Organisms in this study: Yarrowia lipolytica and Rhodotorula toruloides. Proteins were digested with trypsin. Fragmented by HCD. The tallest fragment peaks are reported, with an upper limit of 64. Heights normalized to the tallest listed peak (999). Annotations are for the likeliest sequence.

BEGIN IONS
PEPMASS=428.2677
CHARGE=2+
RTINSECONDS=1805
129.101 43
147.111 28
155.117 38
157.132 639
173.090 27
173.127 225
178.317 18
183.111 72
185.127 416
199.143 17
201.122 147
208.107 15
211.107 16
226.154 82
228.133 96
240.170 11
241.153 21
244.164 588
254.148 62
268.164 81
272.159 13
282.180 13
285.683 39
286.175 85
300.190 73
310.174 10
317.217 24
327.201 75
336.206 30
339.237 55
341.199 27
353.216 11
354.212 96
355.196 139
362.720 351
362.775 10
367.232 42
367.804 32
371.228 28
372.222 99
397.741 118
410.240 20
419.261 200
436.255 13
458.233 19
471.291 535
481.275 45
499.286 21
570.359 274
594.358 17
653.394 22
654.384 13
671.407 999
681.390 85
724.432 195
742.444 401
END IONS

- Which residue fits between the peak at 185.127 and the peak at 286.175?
  Delta = 101.048; match: threonine (T) (residue mass 101.048).

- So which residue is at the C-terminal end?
  It is lysine (K).

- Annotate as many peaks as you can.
  129.101 [y1-H2O+], 147.111 [y1+], 157.132 [a2+], 173.090 [int(AT)], 173.127 [int(TV-CO)], 183.111 [int(TV-H2O)], 185.127 [b2+], 199.143 [int(VV)], 201.122 [int(TV)], 226.154 [y2-H2O+], 228.133 [int(VQ)], 244.164 [y2+], 254.148 [int(ATV-H2O)], 268.164 [b3-H2O+], 272.159 [int(ATV)], 282.180 [int(TVV-H2O)], 285.683 [y5++], 286.175 [b3+], 300.190 [int(TVV)], 327.201 [y6-H2O++], 336.206 [y6++], 354.212 [y3-H2O+], 355.196 [y3-NH3+], 362.720 [y7-H2O++], 367.232 [b4-H2O+], 371.228 [int(ATVV)], 372.222 [y3+], 419.261 [precursor-H2O++], 471.291 [y4+], 570.359 [y5+], 594.358 [b6-H2O+], 653.394 [y6-H2O+], 654.384 [y6-NH3+], 671.407 [y6+], 724.432 [y7-H2O+], 742.444 [y7+]

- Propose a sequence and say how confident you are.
  LATVVQPK
Match confidence: firm, 99%

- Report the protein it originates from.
  Carbamoyl phosphate synthase arginine-specific small chain (RHTO0S_06e07536g, A0A061AWE6, Rhodotorula toruloides), residues 22 to 29 (shared; other genes: 2).

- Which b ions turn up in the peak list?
  b2 and b3.

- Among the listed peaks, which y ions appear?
  y1, y2, y3, y4, y5, y6 and y7.